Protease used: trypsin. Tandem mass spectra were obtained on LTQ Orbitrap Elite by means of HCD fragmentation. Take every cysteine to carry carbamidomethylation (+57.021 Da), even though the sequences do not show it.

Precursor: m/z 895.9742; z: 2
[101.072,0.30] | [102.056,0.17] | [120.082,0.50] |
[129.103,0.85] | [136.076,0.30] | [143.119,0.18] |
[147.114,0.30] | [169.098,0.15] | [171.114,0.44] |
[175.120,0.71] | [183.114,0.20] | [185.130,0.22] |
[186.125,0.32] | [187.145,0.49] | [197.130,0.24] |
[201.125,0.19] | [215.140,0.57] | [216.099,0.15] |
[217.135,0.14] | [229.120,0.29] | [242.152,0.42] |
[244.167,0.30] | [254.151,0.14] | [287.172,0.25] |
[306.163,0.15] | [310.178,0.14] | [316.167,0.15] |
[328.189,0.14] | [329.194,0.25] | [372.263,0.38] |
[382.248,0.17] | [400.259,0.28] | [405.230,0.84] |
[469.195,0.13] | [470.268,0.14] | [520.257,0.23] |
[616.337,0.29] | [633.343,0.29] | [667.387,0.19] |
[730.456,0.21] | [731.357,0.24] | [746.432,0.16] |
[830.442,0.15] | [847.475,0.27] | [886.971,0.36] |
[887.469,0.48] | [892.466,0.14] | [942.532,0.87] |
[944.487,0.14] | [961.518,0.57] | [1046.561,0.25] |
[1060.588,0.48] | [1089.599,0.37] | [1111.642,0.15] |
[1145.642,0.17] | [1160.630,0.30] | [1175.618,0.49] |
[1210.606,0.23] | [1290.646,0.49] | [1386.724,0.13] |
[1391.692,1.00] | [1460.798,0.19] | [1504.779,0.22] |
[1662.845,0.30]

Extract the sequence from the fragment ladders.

With m/z 895.9742 and charge 2+, the precursor has a neutral mass of 1789.934 Da.

In the y series, reading runs from the C-terminus and begins at water plus a proton (19.018):
y1 175.120: +156.102 = R
y2 306.163: +131.043 = M
y3 405.230: +99.067 = V
y4 520.257: +115.027 = D
y5 633.343: +113.086 = L/I
y6 746.432: +113.089 = L/I
y7 847.475: +101.043 = T
y8 961.518: +114.043 = N
y9 1060.588: +99.070 = V
y10 1175.618: +115.030 = D
y11 1290.646: +115.028 = D
y12 1391.692: +101.046 = T
y13 1504.779: +113.087 = L/I
y15 1662.845: +158.066 = possibly A + S, or G + T (order not shown)
Spacing between the final y ion and MH+: 128.10 = K

Take a proton (1.007) as the start and read the b series from the N-terminus:
b2 186.125: +185.118 = possibly G + K (order not shown)
b3 287.172: +101.047 = T
b4 400.259: +113.087 = L/I
b6 616.337: +216.078 = possibly D + T, or E + S (order not shown)
b7 731.357: +115.020 = D
b 1386.724: +655.367 = unidentified residues
From the final b ion to the whole peptide (MH+ minus water): 386.21 = unidentified residues

Between the cleavages of b 186.125 and y 1662.845, by the precursor mass: 57.02 = G

Peptide matched to the spectrum: KGTITDDVNTILDVMR, computed mass 1789.924 Da. The masses do not tell L from I, so that choice is not read from the ladders.

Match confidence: near certain
Fragment assignments: 175.120: y1 | 306.163: y2 | 405.230: y3 | 520.257: y4 | 633.343: y5 | 746.432: y6 | 847.475: y7 | 961.518: y8 | 1060.588: y9 | 1175.618: y10 | 1290.646: y11 | 1391.692: y12 | 1504.779: y13 | 1662.845: y15 | 186.125: b2 | 287.172: b3 | 400.259: b4 | 616.337: b6 | 731.357: b7 | 1386.724: b13 | 169.098: b2-NH3 | 382.248: b4-H2O | 372.263: a4 | 886.971: prec-H2O(2+) | 887.469: prec-NH3(2+) | 187.145: internal TI-CO | 197.130: internal TI-H2O | 201.125: internal LD-CO | 215.140: internal TI | 216.099: internal NT | 229.120: internal LD | 328.189: internal LDV